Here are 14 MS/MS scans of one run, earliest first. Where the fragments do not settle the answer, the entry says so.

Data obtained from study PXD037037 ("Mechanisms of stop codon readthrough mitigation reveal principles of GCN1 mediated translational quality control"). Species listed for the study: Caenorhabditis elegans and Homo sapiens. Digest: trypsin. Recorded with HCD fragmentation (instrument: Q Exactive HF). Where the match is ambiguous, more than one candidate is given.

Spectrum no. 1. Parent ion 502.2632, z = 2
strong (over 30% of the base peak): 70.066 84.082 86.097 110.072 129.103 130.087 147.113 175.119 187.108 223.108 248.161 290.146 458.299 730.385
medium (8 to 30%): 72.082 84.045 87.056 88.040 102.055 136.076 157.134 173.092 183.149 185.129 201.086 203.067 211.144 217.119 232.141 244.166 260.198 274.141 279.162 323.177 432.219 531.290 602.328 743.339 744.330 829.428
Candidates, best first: {"SK(+58.01)QAVAEGR": "moderate, 75%"}
Neutral mass: 1002.512 Da
Explained peaks: 175.12 -> y1 | 730.39 -> y7 | 602.33 -> y6 | 102.06 -> Imm-E | 274.14 -> b2 | 232.14 -> y2 | 72.08 -> Imm-V | 84.05 -> Imm-E-18 | 531.29 -> y5 | 432.22 -> y4

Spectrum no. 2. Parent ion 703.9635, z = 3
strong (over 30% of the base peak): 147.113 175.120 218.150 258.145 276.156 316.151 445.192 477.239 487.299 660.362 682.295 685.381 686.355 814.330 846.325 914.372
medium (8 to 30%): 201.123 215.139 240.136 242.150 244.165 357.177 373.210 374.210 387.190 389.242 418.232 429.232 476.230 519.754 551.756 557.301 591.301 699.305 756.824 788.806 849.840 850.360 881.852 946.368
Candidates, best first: {"RM(+15.99)SDRPVEDEDDDDAEAK at M+1": "moderate, 75%", "RMSDRP(+15.99)VEDEDDDDAEAK at M+1": "very low, 10%"}
Neutral mass: 2108.869 Da (M+1 peak)
Explained peaks for the first candidate: 682.30 -> prec-64^3 | 147.11 -> y1 | 218.15 -> y2 | 846.33 -> b14^2 | 946.37 -> b16^2 | 201.12 -> y2-17 | 418.23 -> y4 | 788.81 -> b13^2 | 881.85 -> b15^2 | 551.76 -> b9^2

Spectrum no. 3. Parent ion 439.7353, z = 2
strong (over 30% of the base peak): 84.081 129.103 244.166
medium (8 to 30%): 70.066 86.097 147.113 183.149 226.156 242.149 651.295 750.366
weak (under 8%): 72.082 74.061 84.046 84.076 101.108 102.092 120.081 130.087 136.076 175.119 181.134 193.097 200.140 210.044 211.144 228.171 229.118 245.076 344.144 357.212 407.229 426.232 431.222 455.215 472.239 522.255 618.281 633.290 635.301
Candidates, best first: no confident match
Neutral mass: 877.456 Da

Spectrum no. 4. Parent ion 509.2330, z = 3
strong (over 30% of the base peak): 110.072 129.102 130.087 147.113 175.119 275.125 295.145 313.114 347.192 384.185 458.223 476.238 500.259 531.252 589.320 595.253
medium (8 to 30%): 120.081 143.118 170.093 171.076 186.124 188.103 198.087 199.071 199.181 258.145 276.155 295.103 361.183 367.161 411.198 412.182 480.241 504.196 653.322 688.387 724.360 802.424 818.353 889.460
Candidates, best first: {"HHN(+0.98)GGIGSGISM(+15.99)GER": "moderate, 80%"}
Neutral mass: 1524.677 Da
Explained peaks: 531.25 -> y11-18^2 | 595.25 -> y5 | 110.07 -> Imm-H | 175.12 -> y1 | 275.13 -> b2 | 504.20 -> b5 | 258.15 -> internal IGS | 818.35 -> b9 | 361.18 -> y3

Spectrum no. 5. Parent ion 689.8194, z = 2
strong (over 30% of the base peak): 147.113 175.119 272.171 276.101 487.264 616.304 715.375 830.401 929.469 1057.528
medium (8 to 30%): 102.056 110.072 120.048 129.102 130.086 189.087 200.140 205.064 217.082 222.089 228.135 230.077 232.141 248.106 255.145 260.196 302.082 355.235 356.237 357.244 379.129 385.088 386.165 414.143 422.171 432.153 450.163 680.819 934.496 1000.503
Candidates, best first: {"SSM(+15.99)GAVDVESQPR": "very high, 99%"}
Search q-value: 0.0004
Neutral mass: 1377.624 Da
Residues whose order the peaks leave open: S1-M3, S10-Q11
Explained peaks: 830.40 -> y7 | 929.47 -> y8 | 1057.53 -> y10 | 715.38 -> y6 | 272.17 -> y2 | 276.10 -> internal M(+15.99)GA | 175.12 -> y1 | 487.26 -> y4 | 616.30 -> y5 | 680.82 -> prec-18^2 | 205.06 -> internal M(+15.99)G | 1000.50 -> y9 | 228.14 -> internal GAV | 450.16 -> b5 | 379.13 -> b4 | 386.17 -> b5-64 | 255.15 -> y2-17 | 422.17 -> a5 | 102.06 -> Imm-E | 189.09 -> internal ES-28 | 217.08 -> internal ES | 432.15 -> b5-18

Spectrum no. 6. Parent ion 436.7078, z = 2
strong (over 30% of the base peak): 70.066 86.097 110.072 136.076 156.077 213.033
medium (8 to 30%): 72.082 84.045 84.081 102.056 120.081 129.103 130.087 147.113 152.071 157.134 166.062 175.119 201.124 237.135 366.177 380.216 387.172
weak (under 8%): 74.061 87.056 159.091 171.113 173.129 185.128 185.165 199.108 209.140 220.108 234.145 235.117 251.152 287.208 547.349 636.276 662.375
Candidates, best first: {"VHFEGFH": "low, 45%"}
Neutral mass: 871.401 Da
Explained peaks: 110.07 -> Imm-H | 156.08 -> y1 | 72.08 -> Imm-V | 120.08 -> Imm-F | 237.14 -> b2 | 102.06 -> Imm-E | 387.17 -> y6^2 | 84.05 -> Imm-E-18 | 209.14 -> a2 | 636.28 -> y5

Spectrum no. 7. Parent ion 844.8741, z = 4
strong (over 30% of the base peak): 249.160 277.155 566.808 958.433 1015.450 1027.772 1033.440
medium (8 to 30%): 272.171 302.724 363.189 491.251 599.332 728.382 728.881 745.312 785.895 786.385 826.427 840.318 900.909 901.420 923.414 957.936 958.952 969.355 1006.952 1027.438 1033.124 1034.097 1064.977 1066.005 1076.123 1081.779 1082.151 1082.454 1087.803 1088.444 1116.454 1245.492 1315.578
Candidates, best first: {"IYSEDHNQEEVDNDDDEEARPAPTIQSEK at M+3": "high, 90%"}
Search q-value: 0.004
Neutral mass: 3375.467 Da (M+3 peak)
Residues whose order the peaks leave open: I1-Y2, S3-H6, N7-E9, A19-I25, E28-K29
Explained peaks: 249.16 -> a2 | 1033.44 -> b27^3 | 1015.45 -> y18^2 | 958.43 -> y17^2 13C | 277.16 -> b2 | 957.94 -> y17^2 | 363.19 -> y3 | 1064.98 -> y19^2 | 728.88 -> y13^2 13C | 599.33 -> y11^2 | 1006.95 -> y18-17^2 | 728.38 -> y13^2 | 1245.49 -> b10 | 1116.45 -> b9 | 900.91 -> y16^2 | 491.25 -> y4 | 745.31 -> b6 | 785.90 -> y14^2 | 1033.12 -> y27^3

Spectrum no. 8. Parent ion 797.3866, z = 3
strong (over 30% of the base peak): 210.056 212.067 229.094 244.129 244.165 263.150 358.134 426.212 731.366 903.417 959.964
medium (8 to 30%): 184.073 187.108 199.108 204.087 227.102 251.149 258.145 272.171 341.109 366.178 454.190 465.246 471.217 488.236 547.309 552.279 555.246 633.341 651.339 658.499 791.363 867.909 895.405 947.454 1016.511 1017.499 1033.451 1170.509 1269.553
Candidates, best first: {"NNEIIASAAVHVHSSANADDEPK at M+1": "very high, 99%"}
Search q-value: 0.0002
Neutral mass: 2389.138 Da (M+1 peak)
Residues whose order the peaks leave open: S7-H11, S14-D19, P22-K23
Explained peaks: 229.09 -> b2 | 358.13 -> b3 | 244.17 -> y2 | 959.96 -> y19^2 | 903.42 -> y18^2 | 212.07 -> b2-17 | 1033.45 -> y10 | 1170.51 -> y11 | 199.11 -> internal EP-28 | 488.24 -> y4 | 341.11 -> b3-17 | 1016.51 -> y20^2 | 552.28 -> b11-17^2 | 187.11 -> y3^2 | 1269.55 -> y12 | 867.91 -> y17^2 | 791.36 -> prec-17^3 | 471.22 -> b4 | 454.19 -> b4-17 | 227.10 -> internal EP

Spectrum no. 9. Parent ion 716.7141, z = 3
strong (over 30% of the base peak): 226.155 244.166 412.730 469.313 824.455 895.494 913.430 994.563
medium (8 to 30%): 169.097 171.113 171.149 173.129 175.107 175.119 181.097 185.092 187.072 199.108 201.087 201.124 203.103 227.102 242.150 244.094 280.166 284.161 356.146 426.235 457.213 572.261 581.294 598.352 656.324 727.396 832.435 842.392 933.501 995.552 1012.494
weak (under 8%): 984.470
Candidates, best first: {"AAPTVQTEGEAVVAPEEPKPK": "high, 90%"}
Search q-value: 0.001
Neutral mass: 2147.120 Da
Residues whose order the peaks leave open: A1-E10, A11-V12, P18-K19, P20-K21
Explained peaks: 824.46 -> y7 | 412.73 -> y7^2 | 895.49 -> y8 | 226.16 -> y2-18 | 469.31 -> y4 | 994.56 -> y9 | 244.17 -> y2 | 199.11 -> internal PT | 426.24 -> internal PTVQ | 201.12 -> internal TV | 171.11 -> internal AV | 173.13 -> internal TV-28 | 581.29 -> internal PEEPK | 187.07 -> internal EG | 227.10 -> internal PE | 181.10 -> internal PT-18 | 598.35 -> y5 | 656.32 -> internal PTVQTE | 356.15 -> internal PEE | 169.10 -> internal AP | 727.40 -> y6 | 201.09 -> internal EA | 984.47 -> b10

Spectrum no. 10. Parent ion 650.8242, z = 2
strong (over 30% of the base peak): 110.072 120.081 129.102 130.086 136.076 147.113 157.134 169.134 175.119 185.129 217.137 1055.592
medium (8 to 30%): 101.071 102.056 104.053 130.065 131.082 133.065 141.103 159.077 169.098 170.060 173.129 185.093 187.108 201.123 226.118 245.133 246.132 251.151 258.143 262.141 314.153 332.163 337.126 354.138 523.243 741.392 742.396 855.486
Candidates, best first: {"LAAPSHWM(+31.99)LDK": "very low, 30%", "LAAPSHW(+31.99)MLDK": "very low, 10%"}
Neutral mass: 1299.634 Da
Explained peaks for the first candidate: 185.13 -> b2 | 110.07 -> Imm-H | 147.11 -> y1 | 129.10 -> y1-18 | 157.13 -> a2 | 130.09 -> y1-17 | 262.14 -> y2 | 523.24 -> y8^2 | 104.05 -> Imm-M

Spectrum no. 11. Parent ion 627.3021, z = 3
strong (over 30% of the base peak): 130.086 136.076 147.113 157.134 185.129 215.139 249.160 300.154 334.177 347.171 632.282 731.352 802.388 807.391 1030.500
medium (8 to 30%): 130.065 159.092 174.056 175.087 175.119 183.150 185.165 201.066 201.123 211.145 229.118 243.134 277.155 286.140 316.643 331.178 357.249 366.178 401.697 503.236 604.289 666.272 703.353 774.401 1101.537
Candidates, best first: {"RMSQEVAIDALGDEW(+31.99)K": "high, 90%"}
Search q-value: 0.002
Neutral mass: 1878.884 Da
Residues whose order the peaks leave open: R1-Q4, I8-D9, G12-W15
Explained peaks: 632.28 -> b5 | 802.39 -> b7 | 147.11 -> y1 | 731.35 -> b6 | 1030.50 -> b9 | 300.15 -> internal EVA | 130.09 -> y1-17 | 347.17 -> y2-18 | 503.24 -> b4 | 1101.54 -> b10 | 366.18 -> b6^2 | 159.09 -> Imm-W | 286.14 -> internal LGD | 666.27 -> y5 | 703.35 -> a6 | 604.29 -> a5 | 316.64 -> b5^2 | 401.70 -> b7^2

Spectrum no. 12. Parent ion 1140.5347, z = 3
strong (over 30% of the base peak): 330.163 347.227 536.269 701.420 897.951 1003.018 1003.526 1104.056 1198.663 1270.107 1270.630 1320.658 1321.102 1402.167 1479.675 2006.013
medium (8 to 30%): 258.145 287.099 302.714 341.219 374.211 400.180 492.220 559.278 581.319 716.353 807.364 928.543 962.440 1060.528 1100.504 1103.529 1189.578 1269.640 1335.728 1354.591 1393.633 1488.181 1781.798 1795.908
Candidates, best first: {"SELNGDYTC(+57.02)TASN(+0.98)PIGEASDHGNVNIGPSLTVK at M+1": "high, 90%"}
Neutral mass: 3418.582 Da (M+1 peak)
Residues whose order the peaks leave open: S1-L3, G5-D6, C9-A11, P14-I15, G16-D20, G22-V24, N25-I26, G27-L30, T31-K33
Explained peaks: 1003.53 -> y20^2 13C | 701.42 -> y7 | 1003.02 -> y20^2 | 1270.11 -> y25^2 | 897.95 -> y18^2 | 1104.06 -> y22^2 | 1402.17 -> y27^2 | 1198.66 -> y12 | 347.23 -> y3 | 1479.68 -> y29-17^2 | 1320.66 -> y26^2 | 330.16 -> b3 | 928.54 -> y9 | 1060.53 -> y21^2 | 1488.18 -> y29^2 | 1335.73 -> y13 | 1393.63 -> y27-17^2 | 287.10 -> internal NGD | 400.18 -> internal LNGD

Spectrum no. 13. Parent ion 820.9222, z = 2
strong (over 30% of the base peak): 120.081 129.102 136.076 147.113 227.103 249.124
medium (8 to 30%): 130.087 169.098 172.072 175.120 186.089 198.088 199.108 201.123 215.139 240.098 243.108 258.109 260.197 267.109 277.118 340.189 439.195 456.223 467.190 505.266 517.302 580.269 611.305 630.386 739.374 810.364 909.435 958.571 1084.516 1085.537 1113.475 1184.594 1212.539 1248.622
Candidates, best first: {"FEQNYNTIIEQLK at M+1": "very high, 98%"}
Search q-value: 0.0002
Neutral mass: 1639.830 Da (M+1 peak)
Residues whose order the peaks leave open: F1-E2, Q3-Y5, N6-I8, E10-Q11
Explained peaks: 120.08 -> Imm-F | 136.08 -> Imm-Y | 129.10 -> y1-18 | 249.12 -> a2 | 147.11 -> y1 | 277.12 -> b2 | 630.39 -> y5 | 517.30 -> y4 | 243.11 -> internal QN | 130.09 -> y1-17 | 260.20 -> y2 | 958.57 -> y8 | 215.14 -> internal TI | 258.11 -> internal EQ | 240.10 -> internal EQ-18

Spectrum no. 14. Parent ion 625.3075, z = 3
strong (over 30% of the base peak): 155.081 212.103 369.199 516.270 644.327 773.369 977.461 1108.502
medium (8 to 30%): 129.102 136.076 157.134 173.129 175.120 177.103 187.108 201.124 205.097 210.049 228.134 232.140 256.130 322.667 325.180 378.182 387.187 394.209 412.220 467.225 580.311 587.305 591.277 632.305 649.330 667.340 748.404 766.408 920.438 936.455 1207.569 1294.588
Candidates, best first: {"PGTPNLSVMGFEGAFHGR": "very high, 99%"}
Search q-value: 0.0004
Neutral mass: 1872.901 Da
Residues whose order the peaks leave open: P1-G2, P4-N5
Explained peaks: 644.33 -> y6 | 977.46 -> y9 | 212.10 -> internal PN | 773.37 -> y7 | 155.08 -> b2 | 1108.50 -> y10 | 369.20 -> y3 | 516.27 -> y4 | 232.14 -> y2 | 201.12 -> internal LS | 920.44 -> y8 | 173.13 -> internal LS-28 | 467.23 -> b5 | 256.13 -> b3 | 748.40 -> b8-18 | 649.33 -> b7-18 | 175.12 -> y1 | 177.10 -> internal GF-28 | 580.31 -> b6 | 587.31 -> y5 | 766.41 -> b8 | 378.18 -> y7-18^2 | 412.22 -> internal PNLS | 205.10 -> internal GF | 667.34 -> b7 | 322.67 -> y6^2 | 228.13 -> a3 | 1207.57 -> y11 | 387.19 -> y7^2 | 936.46 -> b10-18 | 187.11 -> internal SV